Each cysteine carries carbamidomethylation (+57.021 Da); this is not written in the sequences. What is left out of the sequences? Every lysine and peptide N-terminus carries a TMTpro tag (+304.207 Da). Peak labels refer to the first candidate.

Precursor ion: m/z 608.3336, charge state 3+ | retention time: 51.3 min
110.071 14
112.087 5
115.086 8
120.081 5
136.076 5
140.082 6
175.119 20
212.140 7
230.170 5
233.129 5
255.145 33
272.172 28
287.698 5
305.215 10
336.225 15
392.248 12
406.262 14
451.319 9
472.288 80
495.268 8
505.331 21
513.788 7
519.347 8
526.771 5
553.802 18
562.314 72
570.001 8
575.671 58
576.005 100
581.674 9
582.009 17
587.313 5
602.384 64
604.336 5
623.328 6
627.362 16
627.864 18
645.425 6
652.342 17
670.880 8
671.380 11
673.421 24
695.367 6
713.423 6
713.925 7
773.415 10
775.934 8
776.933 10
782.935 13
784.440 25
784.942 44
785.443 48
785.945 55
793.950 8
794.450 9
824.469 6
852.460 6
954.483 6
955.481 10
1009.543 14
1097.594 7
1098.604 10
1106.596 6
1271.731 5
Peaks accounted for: 112.087 (immonium R-NH3) | 175.119 (y1) | 255.145 (y2-NH3) | 272.172 (y2) | 305.215 (whole tag) | 406.262 (b1) | 472.288 (y4) | 513.788 (y9(2+)) | 519.347 (b2) | 553.802 (y10-NH3(2+)) | 562.314 (y10(2+)) | 575.671 (prec-H3PO4(3+)) | 576.005 (prec-H3PO4(3+) 13C) | 587.313 (y5) | 602.384 (b3-H3PO4) | 627.362 (b9-H3PO4(2+)) | 627.864 (b9-H3PO4(2+) 13C) | 652.342 (PPRSVD internal) | 670.880 (b10-H3PO4(2+)) | 671.380 (b10-H3PO4(2+) 13C) | 773.415 (y7) | 1009.543 (y9-NH3) | 1106.596 (y10-NH3)
Shortlist:
1. TLT(ph)PPRSVDSLPR, 90%
Modifications: phosphorylation on T3
Theoretical neutral mass: 1821.9675 Da
Intensity explained: 56%
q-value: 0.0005
Protein: Calmodulin-regulated spectrin-associated protein 2 (CAMSAP2, Q08AD1)
Location: 1002-1014
Protein's organism: Homo sapiens
Observed mass: 1821.979 Da
Order not fixed by the main ion series: P5-R6, S7-V8, S10-L11

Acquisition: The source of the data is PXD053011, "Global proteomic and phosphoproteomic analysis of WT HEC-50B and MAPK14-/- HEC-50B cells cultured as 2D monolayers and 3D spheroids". Source organism: Homo sapiens. Sample details: strain: HEC-50B; material: cells; time: 12 days culture; extract: phosphopeptides (Fe-NTA enrichment); mixed conditions: wild type and MAPK14 knockout, 2D monolayer and 3D spheroid; fraction: 3. The proteins underwent trypsin digestion. Setup: Orbitrap Exploris 480, HCD.